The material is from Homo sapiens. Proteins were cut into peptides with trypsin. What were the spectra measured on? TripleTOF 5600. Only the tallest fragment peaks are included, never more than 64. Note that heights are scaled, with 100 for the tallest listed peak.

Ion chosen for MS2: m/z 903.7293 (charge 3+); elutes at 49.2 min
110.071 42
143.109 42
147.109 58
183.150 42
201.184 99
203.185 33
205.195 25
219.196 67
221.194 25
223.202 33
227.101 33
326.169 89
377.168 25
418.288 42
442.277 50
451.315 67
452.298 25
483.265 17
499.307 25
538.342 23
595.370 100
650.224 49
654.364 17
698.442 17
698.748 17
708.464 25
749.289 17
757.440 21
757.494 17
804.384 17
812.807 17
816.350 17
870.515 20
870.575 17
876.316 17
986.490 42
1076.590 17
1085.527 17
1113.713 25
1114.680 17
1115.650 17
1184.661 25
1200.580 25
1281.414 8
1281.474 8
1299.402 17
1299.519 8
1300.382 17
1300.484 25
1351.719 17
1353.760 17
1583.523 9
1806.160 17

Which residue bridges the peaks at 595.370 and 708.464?
Peak-to-peak difference 113.094; matches leucine or isoleucine (L/I), residue mass 113.084.

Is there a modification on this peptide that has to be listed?
Yes, the peptide carries an iTRAQ 8-plex tag on the N-terminus, methylthio (MMTS) blocking on C4, methylthio (MMTS) blocking on C5, methylthio (MMTS) blocking on C14 and an iTRAQ 8-plex tag on K19.

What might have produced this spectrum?
(itraq8)-HTGC(mmts)C(mmts)GDNDPIDVC(mmts)EIGSK(itraq8) [0.99]

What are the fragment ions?
110.071  imm(H)
326.169  internal DPI
442.277  b1
451.315  y1
538.342  y2
595.370  y3
650.224  b9++
698.748  b10++
708.464  y4
812.807  b12++
986.490  y6
1200.580  y8
1281.414  b9-H2O

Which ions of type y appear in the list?
y1, y2, y3, y4, y6 and y8.

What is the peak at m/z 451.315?
The ion y1 accounts for m/z 451.315: the last residue (K), charge 1+.